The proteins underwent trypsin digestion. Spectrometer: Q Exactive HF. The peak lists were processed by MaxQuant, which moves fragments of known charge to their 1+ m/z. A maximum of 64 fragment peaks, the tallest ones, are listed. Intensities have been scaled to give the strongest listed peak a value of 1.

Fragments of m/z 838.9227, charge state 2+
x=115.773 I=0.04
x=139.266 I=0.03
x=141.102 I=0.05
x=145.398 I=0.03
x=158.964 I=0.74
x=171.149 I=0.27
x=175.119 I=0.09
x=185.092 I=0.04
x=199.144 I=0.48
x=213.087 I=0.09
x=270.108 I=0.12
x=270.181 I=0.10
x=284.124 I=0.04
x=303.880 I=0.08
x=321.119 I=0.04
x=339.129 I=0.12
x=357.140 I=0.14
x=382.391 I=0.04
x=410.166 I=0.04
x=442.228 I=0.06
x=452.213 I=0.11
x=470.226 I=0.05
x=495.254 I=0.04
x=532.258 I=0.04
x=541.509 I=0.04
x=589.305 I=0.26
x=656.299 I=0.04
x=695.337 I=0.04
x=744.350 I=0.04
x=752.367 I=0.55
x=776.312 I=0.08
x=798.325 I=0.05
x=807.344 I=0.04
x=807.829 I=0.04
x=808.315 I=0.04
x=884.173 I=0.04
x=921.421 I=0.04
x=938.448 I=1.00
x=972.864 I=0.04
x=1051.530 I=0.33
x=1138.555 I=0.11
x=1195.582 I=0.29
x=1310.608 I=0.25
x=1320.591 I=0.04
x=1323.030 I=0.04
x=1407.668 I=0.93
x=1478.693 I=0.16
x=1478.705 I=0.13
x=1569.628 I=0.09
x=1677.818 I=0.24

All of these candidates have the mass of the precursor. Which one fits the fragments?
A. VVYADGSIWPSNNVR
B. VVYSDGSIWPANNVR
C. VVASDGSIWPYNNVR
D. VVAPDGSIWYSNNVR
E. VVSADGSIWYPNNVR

Choice D (VVAPDGSIWYSNNVR). Compare the matched b and y ions: 4 for A, 3 for B, 5 for C, 12 for D and 3 for E.

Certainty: 0.99
Identified fragments: a2 at 171.149 | y1 at 175.119 | PD-CO internal at 185.092 | b2 at 199.144 | PD internal at 213.087 | PDG internal at 270.108 | b3 at 270.181 | APD internal at 284.124 | PDGS internal at 357.140 | PDGSI internal at 470.226 | y5 at 589.305 | PDGSIW internal at 656.299 | y6 at 752.367 | y7-NH3 at 921.421 | y7 at 938.448 | y8 at 1051.530 | y9 at 1138.555 | y10 at 1195.582 | y11 at 1310.608 | y12 at 1407.668 | y13 at 1478.705